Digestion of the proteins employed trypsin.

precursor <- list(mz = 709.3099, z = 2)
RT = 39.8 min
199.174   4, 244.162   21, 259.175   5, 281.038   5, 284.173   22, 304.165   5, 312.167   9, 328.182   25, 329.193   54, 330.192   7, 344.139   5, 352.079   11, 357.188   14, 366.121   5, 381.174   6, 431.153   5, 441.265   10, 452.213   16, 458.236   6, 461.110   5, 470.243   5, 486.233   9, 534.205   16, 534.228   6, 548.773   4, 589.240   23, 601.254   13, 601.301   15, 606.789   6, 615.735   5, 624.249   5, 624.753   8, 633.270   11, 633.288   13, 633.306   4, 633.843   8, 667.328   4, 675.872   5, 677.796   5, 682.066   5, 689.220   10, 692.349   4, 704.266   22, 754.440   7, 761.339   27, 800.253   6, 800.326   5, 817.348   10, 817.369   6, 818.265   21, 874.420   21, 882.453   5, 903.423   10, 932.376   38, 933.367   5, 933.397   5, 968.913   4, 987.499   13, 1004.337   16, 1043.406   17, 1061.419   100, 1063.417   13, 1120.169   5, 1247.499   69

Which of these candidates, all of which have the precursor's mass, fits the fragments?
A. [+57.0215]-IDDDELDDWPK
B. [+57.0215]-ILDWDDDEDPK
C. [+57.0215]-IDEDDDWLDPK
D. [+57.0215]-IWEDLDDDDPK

It's D: [+57.0215]-IWEDLDDDDPK. Match counts for b and y ions: 3 for A, 3 for B, 3 for C and 11 for D.

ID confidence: very likely
Fragment annotation: y2 at 244.16, a2 at 329.19, internal DLD at 344.14, b2 at 357.19, internal WED at 431.15, a3 at 458.24, internal DDDD at 461.11, b3 at 486.23, y5 at 589.24, b4 at 601.25, y10-NH3++ at 615.74, y10++ at 624.25, y6 at 704.27, y7-NH3 at 800.33, y7 at 817.35, y8 at 932.38, y9-H2O at 1043.41, y9 at 1061.42, y10 at 1247.50